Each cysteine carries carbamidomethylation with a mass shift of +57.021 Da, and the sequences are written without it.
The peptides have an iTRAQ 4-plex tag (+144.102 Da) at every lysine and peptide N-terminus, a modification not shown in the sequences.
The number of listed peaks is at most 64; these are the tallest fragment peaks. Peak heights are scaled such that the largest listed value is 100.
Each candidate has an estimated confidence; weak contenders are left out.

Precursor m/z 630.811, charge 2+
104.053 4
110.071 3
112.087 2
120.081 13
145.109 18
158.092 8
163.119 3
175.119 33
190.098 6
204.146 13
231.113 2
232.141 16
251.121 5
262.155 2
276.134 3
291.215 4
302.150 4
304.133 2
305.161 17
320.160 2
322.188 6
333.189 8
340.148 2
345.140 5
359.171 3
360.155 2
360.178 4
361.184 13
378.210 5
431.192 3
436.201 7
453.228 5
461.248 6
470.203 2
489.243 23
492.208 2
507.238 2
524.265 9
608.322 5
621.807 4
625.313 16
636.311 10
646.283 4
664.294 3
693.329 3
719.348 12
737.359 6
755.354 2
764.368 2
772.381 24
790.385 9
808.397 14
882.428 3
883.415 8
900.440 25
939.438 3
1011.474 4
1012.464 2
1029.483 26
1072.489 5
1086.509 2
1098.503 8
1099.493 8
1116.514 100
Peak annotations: 175.119: y1; 322.188: y2; 453.228: y3; 524.265: y4; 625.313: y5; 772.381: y6; 900.440: y7; 1029.483: y8; 232.141: b1; 361.184: b2; 489.243: b3; 636.311: b4; 737.359: b5; 808.397: b6; 939.438: b7; 1086.509: b8; 158.092: y1-NH3; 305.161: y2-NH3; 436.201: y3-NH3; 507.238: y4-NH3; 755.354: y6-NH3; 882.428: y7-H2O; 883.415: y7-NH3; 1011.474: y8-H2O; 1012.464: y8-NH3; 719.348: b5-H2O; 790.385: b6-H2O; 204.146: a1; 333.189: a2; 461.248: a3; 621.807: prec-H2O++; 276.134: int(QF); 302.150: int(FTA-H2O); 304.133: int(TAM); 320.160: int(FTA); 104.053: imm. M; 112.087: imm. R-NH3; 120.081: imm. F; 145.109: cleaved tag
Proposed peptide: SEQFTAMFR
Match confidence: 99%
PTMs: only the fixed ones; Chemical formula: C53[13C]3H85N14[15N]O16S; Monoisotopic mass: 1259.6090 Da; Backbone bonds with an ion: 8 of 8; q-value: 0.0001; Precursor neutral mass: 1259.607 Da; Peptide ends: one end was not made by the enzyme

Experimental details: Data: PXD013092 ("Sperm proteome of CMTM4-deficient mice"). Sampled organism(s): Mus musculus. Recorded for this sample: material: sperm; itraq mix: Cmtm4 knockout and wild type. Digest: trypsin. Instrument used: Q Exactive.